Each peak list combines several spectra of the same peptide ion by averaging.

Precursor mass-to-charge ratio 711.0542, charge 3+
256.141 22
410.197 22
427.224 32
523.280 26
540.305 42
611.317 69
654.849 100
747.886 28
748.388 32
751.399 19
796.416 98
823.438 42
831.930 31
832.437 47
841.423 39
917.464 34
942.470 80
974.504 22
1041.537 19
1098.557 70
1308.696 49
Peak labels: y5 = 611.317, y7 = 841.423, y8 = 942.470, y9 = 1041.537, y10 = 1098.557, y12 = 1308.696, y12++ = 654.849, y13++ = 747.886, y14++ = 796.416, y15++ = 831.930, y17++ = 917.464, b6 = 540.305, b8 = 823.438, b6-NH3 = 523.280, y13++ 13C = 748.388, y15++ 13C = 832.437
Putative IDs:
- LAIGNAPWPIGVTMVGIHER (confident, 99%)
Molecular formula: C97H155N27O25S
Share of listed intensity explained: 87%
Backbone bonds with an ion: 10 of 19

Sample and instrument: In terms of species, the sample is from Zea mays. Fragmentation technique: CID.